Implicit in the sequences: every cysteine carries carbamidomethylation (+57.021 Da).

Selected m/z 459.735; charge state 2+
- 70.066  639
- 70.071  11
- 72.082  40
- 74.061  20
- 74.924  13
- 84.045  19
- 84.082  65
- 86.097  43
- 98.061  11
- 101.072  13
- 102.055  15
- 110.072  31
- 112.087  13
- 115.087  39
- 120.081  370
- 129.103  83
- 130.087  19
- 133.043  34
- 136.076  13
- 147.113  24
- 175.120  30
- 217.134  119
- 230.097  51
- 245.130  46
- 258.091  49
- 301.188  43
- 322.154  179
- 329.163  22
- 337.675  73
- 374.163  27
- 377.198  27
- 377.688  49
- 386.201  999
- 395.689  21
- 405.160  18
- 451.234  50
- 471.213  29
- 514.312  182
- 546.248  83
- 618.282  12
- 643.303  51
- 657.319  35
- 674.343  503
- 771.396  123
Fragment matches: 70.07 -> imm. P | 84.08 -> imm. K-NH3 | 112.09 -> imm. R-NH3 | 120.08 -> imm. F | 129.10 -> y1-H2O | 130.09 -> y1-NH3 | 133.04 -> imm. C(cam) | 147.11 -> y1 | 217.13 -> a2 | 230.10 -> int. PC-CO | 245.13 -> b2 | 258.09 -> int. PC | 301.19 -> y3 | 329.16 -> y6-NH3(2+) | 337.68 -> y6(2+) | 374.16 -> int. CGR | 377.69 -> y7-NH3(2+) | 386.20 -> y7(2+) | 405.16 -> b3 | 471.21 -> int. PCGR | 514.31 -> y5 | 618.28 -> b5 | 657.32 -> y6-NH3 | 674.34 -> y6 | 771.40 -> y7
Sequence: FPCGRPGK [confident]
PTMs: only the fixed ones | Formula: C40H63N13O10S | Calculated monoisotopic mass: 917.4542 Da | Neutral mass: 917.455 Da

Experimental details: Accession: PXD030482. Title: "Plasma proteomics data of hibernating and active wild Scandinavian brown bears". Organism(s): Ursus arctos arctos. Sample details: material: blood plasma (EDTA); extract: 50K MWCO filter permeate. Protease: trypsin. Recorded with HCD fragmentation (instrument: Q Exactive HF).